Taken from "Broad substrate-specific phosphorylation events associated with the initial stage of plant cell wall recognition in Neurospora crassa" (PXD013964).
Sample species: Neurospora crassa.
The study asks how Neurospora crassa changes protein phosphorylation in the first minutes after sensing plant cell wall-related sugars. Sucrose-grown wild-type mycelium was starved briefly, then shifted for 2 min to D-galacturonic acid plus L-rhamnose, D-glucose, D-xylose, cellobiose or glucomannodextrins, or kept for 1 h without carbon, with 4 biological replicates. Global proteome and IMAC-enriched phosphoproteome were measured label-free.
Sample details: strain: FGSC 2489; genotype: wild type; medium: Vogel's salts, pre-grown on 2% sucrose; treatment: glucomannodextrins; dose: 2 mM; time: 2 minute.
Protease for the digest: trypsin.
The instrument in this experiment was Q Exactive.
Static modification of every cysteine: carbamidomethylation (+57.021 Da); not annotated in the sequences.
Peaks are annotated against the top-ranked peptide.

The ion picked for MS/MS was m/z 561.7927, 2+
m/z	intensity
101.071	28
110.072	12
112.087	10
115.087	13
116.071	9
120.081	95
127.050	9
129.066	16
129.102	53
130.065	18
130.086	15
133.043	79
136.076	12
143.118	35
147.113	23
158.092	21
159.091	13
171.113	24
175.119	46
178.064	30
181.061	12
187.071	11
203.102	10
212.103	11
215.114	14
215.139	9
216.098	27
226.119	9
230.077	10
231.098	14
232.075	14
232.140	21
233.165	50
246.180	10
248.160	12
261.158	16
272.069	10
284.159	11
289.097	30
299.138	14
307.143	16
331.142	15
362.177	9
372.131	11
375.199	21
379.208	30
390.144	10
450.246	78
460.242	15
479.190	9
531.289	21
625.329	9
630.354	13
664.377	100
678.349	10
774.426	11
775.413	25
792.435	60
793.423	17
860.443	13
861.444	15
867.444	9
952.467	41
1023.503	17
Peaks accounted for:
immonium Q	101.071
immonium R-NH3	112.087
immonium F	120.081
immonium C(cam)	133.043
a2	143.118
y1-NH3	158.092
b2	171.113
y1	175.119
y2-NH3	215.114
int(TI)	215.139
int(AC)	232.075
y2	232.140
int(CQ)	289.097
b3	331.142
int(CQT-H2O)	372.131
y3	379.208
int(CQT)	390.144
y4	450.246
y6	664.377
y7-H2O	774.426
y7-NH3	775.413
y7	792.435
y8	952.467
y9	1023.503
Putative peptide: VACQTIAFGR [99%]
Monoisotopic mass: 1121.5652 Da | Precursor mass error: +5.1 ppm | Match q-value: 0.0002 | From protein: GAF domain nucleotide-binding protein (NCU01163, Q1K867) | Residues: 86-95 | Species: Neurospora crassa | Observed mass: 1121.571 Da | Order not fixed by the main ion series: T5-I6